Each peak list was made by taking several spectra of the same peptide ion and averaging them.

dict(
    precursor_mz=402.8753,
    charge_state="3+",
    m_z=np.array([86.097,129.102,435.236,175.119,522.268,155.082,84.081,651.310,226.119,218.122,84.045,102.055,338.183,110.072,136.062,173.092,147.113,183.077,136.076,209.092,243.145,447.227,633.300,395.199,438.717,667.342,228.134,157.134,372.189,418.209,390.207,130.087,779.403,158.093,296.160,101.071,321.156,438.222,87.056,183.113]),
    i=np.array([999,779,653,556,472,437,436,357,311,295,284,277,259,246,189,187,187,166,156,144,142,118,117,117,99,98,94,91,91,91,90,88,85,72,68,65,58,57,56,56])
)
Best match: EALNKESPYR, very high, 99%
Matched intensity: 70%; Protein match: Trehalose-6-phosphate hydrolase (treC, P28904); Protein positions: 115-124; Stretches of unproven order: E1-L3
Matched peaks: {"imm. E-H2O": 84.045, "imm. K-NH3": 84.081, "imm. L/I": 86.097, "imm. N": 87.056, "a1": 102.055, "imm. Y": 136.076, "y1-NH3": 158.093, "a2": 173.092, "y1": 175.119, "b2-H2O": 183.077, "y3^2+": 218.122, "internal LN": 228.134, "internal NK": 243.145, "b3-H2O": 296.160, "y2-NH3": 321.156, "y2": 338.183, "internal NKE": 372.189, "y6^2+": 390.207, "y3-NH3": 418.209, "y3": 435.236, "y7-H2O^2+": 438.222, "y7-NH3^2+": 438.717, "y7^2+": 447.227, "y4": 522.268, "y5-H2O": 633.300, "y5": 651.310, "b6-H2O": 667.342, "y6": 779.403}

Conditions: Organism(s): Escherichia coli. Which fragmentation method? HCD.